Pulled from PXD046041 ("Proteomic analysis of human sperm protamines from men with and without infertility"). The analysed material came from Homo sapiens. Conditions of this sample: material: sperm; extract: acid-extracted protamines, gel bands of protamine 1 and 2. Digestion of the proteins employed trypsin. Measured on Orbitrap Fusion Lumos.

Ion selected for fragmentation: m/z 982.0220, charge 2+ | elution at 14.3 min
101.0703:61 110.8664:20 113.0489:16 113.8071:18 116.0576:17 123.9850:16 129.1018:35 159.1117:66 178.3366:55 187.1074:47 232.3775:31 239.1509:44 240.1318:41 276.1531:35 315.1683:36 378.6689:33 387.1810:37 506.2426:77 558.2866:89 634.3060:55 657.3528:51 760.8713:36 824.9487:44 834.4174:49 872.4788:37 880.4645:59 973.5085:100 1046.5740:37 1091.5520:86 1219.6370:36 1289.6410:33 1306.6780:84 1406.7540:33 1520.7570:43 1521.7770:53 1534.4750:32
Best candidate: SVQKDVSKGSISIQTEEK [0.99]
Molecular formula: C82H143N23O32
Calculated monoisotopic mass: 1962.0269 Da
Bonds covered: 11 of 17
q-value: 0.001
Protein match: Semenogelin-2 (SEMG2, Q02383)
Observed mass: 1962.029 Da
Order not shown by the fragments: S1-V2, G9-I11, S12-I13, T15-E16, E17-K18
Ion assignments:
101.0703	imm. Q
129.1018	y1-H2O
159.1117	a2
187.1074	b2
276.1531	y2
315.1683	b3
387.1810	y3-H2O
506.2426	y4
558.2866	b5
634.3060	y5
657.3528	b6
824.9487	y15(2+)
834.4174	y7
872.4788	b8
880.4645	y16-NH3(2+)
973.5085	prec-NH3(2+)
1091.5520	y10
1219.6370	y11
1289.6410	y12-NH3
1306.6780	y12
1520.7570	y14